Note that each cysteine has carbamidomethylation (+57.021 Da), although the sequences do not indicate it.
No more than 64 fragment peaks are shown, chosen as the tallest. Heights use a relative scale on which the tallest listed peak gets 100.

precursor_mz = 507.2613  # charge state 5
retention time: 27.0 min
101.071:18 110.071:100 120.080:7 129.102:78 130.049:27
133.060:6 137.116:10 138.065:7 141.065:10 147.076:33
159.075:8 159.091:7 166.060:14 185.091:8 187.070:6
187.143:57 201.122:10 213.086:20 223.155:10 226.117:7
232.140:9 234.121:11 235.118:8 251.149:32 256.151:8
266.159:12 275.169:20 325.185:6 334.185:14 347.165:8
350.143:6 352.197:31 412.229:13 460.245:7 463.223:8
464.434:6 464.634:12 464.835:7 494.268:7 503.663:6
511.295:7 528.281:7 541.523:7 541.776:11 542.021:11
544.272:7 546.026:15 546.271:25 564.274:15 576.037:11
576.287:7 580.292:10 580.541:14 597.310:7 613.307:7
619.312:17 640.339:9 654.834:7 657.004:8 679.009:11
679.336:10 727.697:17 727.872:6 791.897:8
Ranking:
  TLHPDLGTDKDKEQWKEVHKQ (secure)
Modified residues: none; Molecular formula: C111H174N32O36; Mass error: -2.7 ppm; Share of listed intensity explained: 64%; Source protein: L-lactate dehydrogenase A chain (LDHA, P00338); Protein positions: 213-233; Order not shown by the fragments: T1-L2, P4-D5, G7-D9, D11-K16
Fragment assignments:
* 147.08 = y1+
* 275.17 = y2+
* 412.23 = y3+
* 511.30 = y4+
* 256.15 = y4++
* 640.34 = y5+
* 727.87 = y11++
* 528.28 = y12+++
* 619.31 = y15+++
* 657.00 = y16+++
* 727.70 = y18+++
* 464.43 = y19^5
* 352.20 = b3+
* 564.27 = b5+
* 130.05 = y1-NH3+
* 494.27 = y4-NH3+
* 597.31 = y9-H2O++
* 334.19 = b3-H2O+
* 546.27 = b5-H2O+
* 187.14 = a2+
* 503.66 = parent-H2O^5
* 141.07 = internal GT-H2O
* 159.08 = internal GT
* 185.09 = internal PD-CO
* 213.09 = internal PD
* 223.16 = internal LH-CO
* 235.12 = internal HP
* 251.15 = internal LH
* 266.16 = internal HK
* 350.14 = internal HPD
* 101.07 = imm Q
* 110.07 = imm H
* 159.09 = imm W
* 464.63 = y19^5 M+1
* 464.84 = y19^5 M+2

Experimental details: Organism(s): Homo sapiens. Sample details: material: cell lysate; method: SILAC, Q Exactive; silac pair: MCF-10A vs MCF-7. Peptides were fragmented with HCD.